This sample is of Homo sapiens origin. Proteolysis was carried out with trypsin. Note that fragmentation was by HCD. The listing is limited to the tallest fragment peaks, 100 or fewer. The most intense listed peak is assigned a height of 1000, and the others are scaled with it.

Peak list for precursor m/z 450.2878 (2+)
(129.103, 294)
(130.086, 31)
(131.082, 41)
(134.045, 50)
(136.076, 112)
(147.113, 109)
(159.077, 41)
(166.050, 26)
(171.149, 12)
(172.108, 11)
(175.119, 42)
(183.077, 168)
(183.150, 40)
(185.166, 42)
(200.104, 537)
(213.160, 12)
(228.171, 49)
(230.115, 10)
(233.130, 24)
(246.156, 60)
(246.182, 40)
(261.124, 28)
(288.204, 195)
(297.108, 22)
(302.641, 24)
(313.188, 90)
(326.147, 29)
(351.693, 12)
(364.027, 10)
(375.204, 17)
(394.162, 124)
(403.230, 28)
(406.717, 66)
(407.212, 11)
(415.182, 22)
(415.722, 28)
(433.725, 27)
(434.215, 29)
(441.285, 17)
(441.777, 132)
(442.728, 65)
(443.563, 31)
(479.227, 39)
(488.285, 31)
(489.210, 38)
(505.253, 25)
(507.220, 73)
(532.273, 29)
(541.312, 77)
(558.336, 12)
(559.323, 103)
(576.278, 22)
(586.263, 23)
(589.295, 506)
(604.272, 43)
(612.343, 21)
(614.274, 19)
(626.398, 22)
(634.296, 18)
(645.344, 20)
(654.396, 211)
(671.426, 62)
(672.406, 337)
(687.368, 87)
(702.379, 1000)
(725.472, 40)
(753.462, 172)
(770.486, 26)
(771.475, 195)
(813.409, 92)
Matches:
1. KVLALQ[Deamidated]AR | very strong
Elemental formula: C40H74N12O11
Monoisotopic mass: 898.5600 Da
Precursor mass error: +1.2 ppm
Bonds covered: 7 of 7
Protein: SRSF protein kinase 1 (SRPK1, Q96SB4)
Position in protein: 4-11
Protein's organism: Homo sapiens
Measured neutral mass: 898.561 Da
Order not fixed by the main ion series: none
Fragment matches: 175.119 = y1; 228.171 = b2; 246.156 = y2; 375.204 = y3; 441.285 = parent-H2O 2+; 441.777 = parent-NH3 2+; 488.285 = y4; 559.323 = y5; 672.406 = y6; 771.475 = y7